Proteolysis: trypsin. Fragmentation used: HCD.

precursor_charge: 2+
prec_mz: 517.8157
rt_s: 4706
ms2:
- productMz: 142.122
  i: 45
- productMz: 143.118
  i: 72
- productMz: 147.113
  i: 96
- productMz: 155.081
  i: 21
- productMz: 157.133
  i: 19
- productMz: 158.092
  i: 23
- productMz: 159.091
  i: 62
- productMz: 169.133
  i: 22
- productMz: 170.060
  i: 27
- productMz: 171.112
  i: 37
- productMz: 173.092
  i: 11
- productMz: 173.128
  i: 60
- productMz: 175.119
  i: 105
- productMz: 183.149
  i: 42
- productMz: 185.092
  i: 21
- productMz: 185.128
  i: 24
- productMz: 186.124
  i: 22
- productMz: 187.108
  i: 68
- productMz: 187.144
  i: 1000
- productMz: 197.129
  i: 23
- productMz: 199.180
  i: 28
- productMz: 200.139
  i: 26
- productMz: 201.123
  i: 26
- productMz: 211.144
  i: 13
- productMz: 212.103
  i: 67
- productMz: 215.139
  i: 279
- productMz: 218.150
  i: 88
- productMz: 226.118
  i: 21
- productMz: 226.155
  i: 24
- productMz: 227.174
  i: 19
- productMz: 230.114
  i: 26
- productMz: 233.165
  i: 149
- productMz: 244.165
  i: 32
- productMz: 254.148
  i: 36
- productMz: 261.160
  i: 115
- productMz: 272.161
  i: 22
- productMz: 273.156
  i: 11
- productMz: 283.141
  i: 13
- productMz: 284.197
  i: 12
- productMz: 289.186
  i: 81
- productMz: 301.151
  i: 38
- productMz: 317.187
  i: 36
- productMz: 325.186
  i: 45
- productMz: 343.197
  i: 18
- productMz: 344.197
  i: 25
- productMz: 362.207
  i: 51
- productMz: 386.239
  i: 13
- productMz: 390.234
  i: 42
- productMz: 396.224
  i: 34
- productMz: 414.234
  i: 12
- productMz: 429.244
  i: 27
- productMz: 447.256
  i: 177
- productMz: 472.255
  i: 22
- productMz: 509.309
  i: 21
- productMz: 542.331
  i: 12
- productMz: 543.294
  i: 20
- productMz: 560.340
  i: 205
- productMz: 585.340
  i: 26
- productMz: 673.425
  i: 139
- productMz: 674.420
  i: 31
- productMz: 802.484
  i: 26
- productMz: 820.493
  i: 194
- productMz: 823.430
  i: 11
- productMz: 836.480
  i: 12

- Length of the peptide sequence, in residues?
  Number of residues: 10.

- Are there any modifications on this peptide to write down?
  No, there is none to report.

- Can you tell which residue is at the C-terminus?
  Lysine, symbol K.

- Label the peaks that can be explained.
  147.113 = y1 +K, 218.150 = y2 +A, 289.186 = y3 +A, 390.234 = y4 +T, 447.256 = y5 +G, 560.340 = y6 +L, 673.425 = y7 +L, 820.493 = y8 +F, 215.139 = b2 +TL, 362.207 = b3 +F, 200.139 = y2-H2O, 201.123 = y2-NH3, 272.161 = y3-NH3, 429.244 = y5-H2O, 542.331 = y6-H2O, 802.484 = y8-H2O, 197.129 = b2-H2O, 344.197 = b3-H2O, 187.144 = a2, 143.118 = int LG-CO, 155.081 = int TA-H2O, 171.112 = int LG, 173.092 = int TA, 199.180 = int LL-CO, 212.103 = int GTA-H2O, 227.174 = int LL, 230.114 = int GTA, 233.165 = int LF-CO, 261.160 = int LF, 284.197 = int LLG, 301.151 = int GTAA, 343.197 = int LGTA

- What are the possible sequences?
  TLFLLGTAAK
Confidence: 99%

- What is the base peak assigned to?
  That peak, m/z 187.144, is a2: the first 2 residues (TL), charge 1+, minus CO.